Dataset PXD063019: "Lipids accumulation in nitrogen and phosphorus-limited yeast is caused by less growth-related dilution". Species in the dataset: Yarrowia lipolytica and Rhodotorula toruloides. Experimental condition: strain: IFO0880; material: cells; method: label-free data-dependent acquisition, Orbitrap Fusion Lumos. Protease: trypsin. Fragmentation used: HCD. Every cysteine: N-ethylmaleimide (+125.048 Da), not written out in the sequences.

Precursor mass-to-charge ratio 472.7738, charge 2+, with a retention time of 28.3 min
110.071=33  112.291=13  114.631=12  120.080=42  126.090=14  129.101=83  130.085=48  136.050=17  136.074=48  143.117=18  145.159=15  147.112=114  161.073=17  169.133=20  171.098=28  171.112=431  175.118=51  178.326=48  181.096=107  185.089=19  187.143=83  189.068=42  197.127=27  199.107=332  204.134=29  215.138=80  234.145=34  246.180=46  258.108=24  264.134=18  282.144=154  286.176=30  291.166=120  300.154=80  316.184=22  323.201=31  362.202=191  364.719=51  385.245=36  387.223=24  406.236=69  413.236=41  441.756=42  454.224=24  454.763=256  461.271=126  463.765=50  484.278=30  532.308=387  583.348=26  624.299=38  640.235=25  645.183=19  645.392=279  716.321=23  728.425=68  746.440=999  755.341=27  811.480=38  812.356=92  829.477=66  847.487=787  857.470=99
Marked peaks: 147.112: y1+ | 234.145: y2+ | 291.166: y3+ | 362.202: y4+ | 461.271: y5+ | 532.308: y6+ | 645.392: y7+ | 323.201: y7++ | 746.440: y8+ | 847.487: y9+ | 199.107: b2+ | 300.154: b3+ | 413.236: b4+ | 484.278: b5+ | 583.348: b6+ | 129.101: y1-H2O+ | 130.085: y1-NH3+ | 728.425: y8-H2O+ | 364.719: y8-H2O++ | 829.477: y9-H2O+ | 181.096: b2-H2O+ | 282.144: b3-H2O+ | 171.112: a2+ | 385.245: a4+ | 463.765: precursor-H2O++ | 187.143: internal-TL-CO | 197.127: internal-TL-H2O | 215.138: internal-TL | 286.176: internal-TLA | 316.184: internal-TTL | 387.223: internal-TTLA
Peptide call: PTTLAVAGSK
Assignment confidence: confident
Close rivals: none in contention
Modifications: none
Precursor error: -0.8 ppm
Matched intensity: 79%
Bonds covered: 9 of 9
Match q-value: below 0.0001
Observed mass: 943.533 Da
Stretches of unproven order: none